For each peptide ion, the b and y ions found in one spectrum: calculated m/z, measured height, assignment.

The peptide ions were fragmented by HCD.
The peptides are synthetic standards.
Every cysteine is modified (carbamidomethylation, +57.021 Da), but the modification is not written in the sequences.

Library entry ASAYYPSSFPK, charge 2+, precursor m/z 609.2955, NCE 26
159.076 (11) "b2";
230.114 (11) "b3";
244.166 (10) "y2";
331.679 (4) "y6^2";
391.234 (2) "y3";
393.177 (14) "b4";
413.211 (9) "y7^2";
478.266 (2) "y4";
494.742 (3) "y8^2";
530.261 (2) "y9^2";
556.240 (6) "b5";
565.298 (3) "y5";
662.351 (100) "y6";
825.414 (50) "y7";
988.477 (25) "y8";
1059.515 (12) "y9"

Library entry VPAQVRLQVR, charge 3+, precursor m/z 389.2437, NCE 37
175.119 (30) "y1";
197.128 (2) "b2";
274.187 (4) "y2";
336.219 (2) "y5^2";
385.753 (7) "y6^2";
396.224 (2) "b4";
402.246 (7) "y3";
449.783 (21) "y7^2";
485.301 (100) "y8^2";
515.330 (14) "y4";
533.828 (47) "y9^2";
892.536 (2) "b8"

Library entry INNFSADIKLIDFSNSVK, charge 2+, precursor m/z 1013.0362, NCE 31
147.113 (44) "y1";
228.134 (56) "b2";
246.181 (22) "y2";
342.177 (100) "b3";
489.246 (22) "b4";
534.288 (33) "y5";
681.357 (89) "y6";
762.342 (56) "b7";
768.917 (22) "y14^2";
796.384 (78) "y7";
842.451 (44) "y15^2";
875.426 (11) "b8";
890.449 (11) "b16^2";
899.473 (78) "y16^2";
909.468 (78) "y8";
956.494 (56) "y17^2";
1003.521 (33) "b9";
1022.552 (100) "y9";
1116.605 (11) "b10";
1150.647 (100) "y10";
1263.731 (56) "y11";
1378.758 (56) "y12";
1449.795 (33) "y13";
1536.827 (44) "y14"

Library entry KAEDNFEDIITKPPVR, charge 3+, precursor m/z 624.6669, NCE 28
175.119 (12) "y1";
200.139 (5) "b2";
234.650 (8) "y4^2";
298.698 (7) "y5^2";
329.182 (2) "b3";
349.221 (12) "y6^2";
371.240 (4) "y3";
405.763 (11) "y7^2";
417.685 (2) "b7^2";
444.209 (7) "b4";
462.305 (27) "y8^2";
468.293 (100) "y4";
475.199 (9) "b8^2";
519.819 (6) "y9^2";
531.741 (4) "b9^2";
558.252 (3) "b5";
584.340 (2) "y10^2";
588.283 (2) "b10^2";
596.388 (20) "y5";
638.806 (7) "b11^2";
657.874 (3) "y11^2";
697.436 (55) "y6";
702.854 (1) "b12^2";
705.320 (4) "b6";
714.896 (11) "y12^2";
751.380 (2) "b13^2";
772.409 (7) "y13^2";
810.520 (17) "y7";
834.363 (4) "b7";
836.931 (20) "y14^2";
849.441 (4) "b15^2";
872.449 (25) "y15^2";
923.604 (2) "y8";
949.390 (34) "b8";
1038.631 (2) "y9";
1062.474 (22) "b9";
1167.673 (1) "y10";
1175.558 (11) "b10";
1276.606 (5) "b11"

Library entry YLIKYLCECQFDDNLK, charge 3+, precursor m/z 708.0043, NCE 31
147.113 (17) "y1";
260.197 (9) "y2";
277.155 (81) "b2";
374.240 (17) "y3";
376.185 (3) "y6^2";
390.239 (11) "b3";
440.214 (2) "y7^2";
477.760 (3) "b7^2";
489.267 (32) "y4";
518.334 (15) "b4";
520.229 (10) "y8^2";
542.281 (3) "b8^2";
604.294 (59) "y5";
664.766 (8) "y10^2";
681.397 (14) "b5";
751.362 (100) "y6";
794.481 (29) "b6";
866.887 (34) "y13^2";
879.421 (38) "y7";
923.429 (47) "y14^2";
954.512 (12) "b7";
979.971 (11) "y15^2";
1039.451 (36) "y8";
1083.554 (21) "b8";
1168.494 (14) "y9";
1243.585 (5) "b9";
1328.525 (11) "y10";
1441.609 (5) "y11";
1604.672 (6) "y12"

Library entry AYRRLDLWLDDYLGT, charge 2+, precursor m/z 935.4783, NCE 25
537.796 (2) "b8^2";
547.310 (1) "b4";
594.338 (5) "b9^2";
651.851 (86) "b10^2";
660.394 (1) "b5";
709.365 (100) "b11^2";
775.421 (23) "b6";
790.896 (6) "b12^2";
796.372 (1) "y7";
818.428 (2) "y13^2";
847.438 (11) "b13^2";
875.949 (7) "b14^2";
888.505 (2) "b7";
982.452 (2) "y8";
1095.536 (8) "y9"

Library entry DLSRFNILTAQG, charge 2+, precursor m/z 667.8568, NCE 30
204.098 (75) "y2";
229.118 (9) "b2";
275.135 (25) "y3";
316.150 (2) "b3";
367.185 (9) "b6^2";
376.183 (13) "y4";
423.727 (20) "b7^2";
472.251 (11) "b4";
480.269 (11) "b8^2";
489.267 (8) "y5";
530.793 (32) "b9^2";
566.311 (7) "b10^2";
733.363 (36) "b6";
846.447 (100) "b7";
959.531 (99) "b8";
1060.579 (54) "b9";
1106.595 (3) "y10";
1131.616 (62) "b10"

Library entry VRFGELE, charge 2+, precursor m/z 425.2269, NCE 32
148.060 (42) "y1";
256.177 (5) "b2";
261.145 (8) "y2";
295.158 (1) "b5^2";
403.245 (1) "b3";
460.267 (8) "b4";
589.309 (100) "b5";
702.393 (14) "b6";
750.378 (2) "y6"

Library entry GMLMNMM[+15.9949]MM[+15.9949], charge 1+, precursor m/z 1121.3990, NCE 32
166.053 (44) "y1";
189.069 (33) "b2";
297.094 (37) "y2";
302.153 (78) "b3";
433.194 (11) "b4";
444.129 (100) "y3";
547.237 (20) "b5";
575.170 (18) "y4";
678.277 (25) "b6"

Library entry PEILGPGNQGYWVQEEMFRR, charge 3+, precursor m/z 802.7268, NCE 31
175.119 (8) "y1";
227.103 (75) "b2";
340.187 (44) "b3";
453.271 (6) "b4";
510.292 (1) "b5";
609.329 (2) "y4";
738.372 (3) "y5";
750.856 (4) "y11^2";
814.886 (4) "y12^2";
871.907 (4) "y13^2";
900.418 (7) "y14^2";
948.944 (53) "y15^2";
977.455 (100) "y16^2";
1033.997 (51) "y17^2";
1090.539 (25) "y18^2";
1155.060 (8) "y19^2"

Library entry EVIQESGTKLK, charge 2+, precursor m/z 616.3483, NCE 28
147.113 (14) "y1";
229.118 (78) "b2";
260.197 (11) "y2";
342.202 (15) "b3";
388.292 (7) "y3";
445.751 (22) "y8^2";
470.261 (7) "b4";
489.340 (3) "y4";
502.293 (100) "y9^2";
546.361 (17) "y5";
551.827 (14) "y10^2";
599.304 (10) "b5";
633.393 (53) "y6";
686.336 (2) "b6";
762.436 (81) "y7";
844.405 (2) "b8";
890.494 (89) "y8";
972.500 (3) "b9";
1003.578 (69) "y9";
1085.584 (9) "b10"

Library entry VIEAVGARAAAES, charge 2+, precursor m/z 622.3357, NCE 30
106.050 (6) "y1";
213.160 (67) "b2";
235.092 (5) "y2";
306.130 (3) "y3";
342.202 (33) "b3";
413.239 (39) "b4";
416.220 (1) "y9^2";
434.256 (3) "b9^2";
469.775 (1) "b10^2";
512.308 (5) "b5";
569.329 (1) "b6";
604.305 (7) "y6";
675.342 (12) "y7";
732.363 (100) "y8";
796.468 (4) "b8";
831.432 (43) "y9";
867.505 (3) "b9";
902.469 (43) "y10";
938.542 (12) "b10";
1009.579 (13) "b11";
1031.512 (83) "y11";
1138.621 (2) "b12";
1144.596 (4) "y12"

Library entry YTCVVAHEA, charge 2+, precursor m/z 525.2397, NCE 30
263.635 (2) "y5^2";
265.118 (48) "b2";
356.156 (61) "y3";
393.184 (31) "y7^2";
416.195 (3) "b7^2";
425.149 (14) "b3";
427.194 (48) "y4";
443.708 (14) "y8^2";
480.716 (4) "b8^2";
524.217 (5) "b4";
526.262 (70) "y5";
625.330 (51) "y6";
694.323 (3) "b6";
785.361 (100) "y7";
831.382 (2) "b7";
886.409 (34) "y8"

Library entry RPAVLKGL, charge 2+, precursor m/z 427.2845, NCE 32
132.102 (16) "y1";
189.123 (29) "y2";
254.161 (1) "b2";
317.218 (18) "y3";
325.198 (7) "b3";
349.234 (3) "y7^2";
361.737 (23) "b7^2";
424.267 (48) "b4";
430.302 (2) "y4";
537.351 (100) "b5";
665.446 (44) "b6";
722.467 (7) "b7"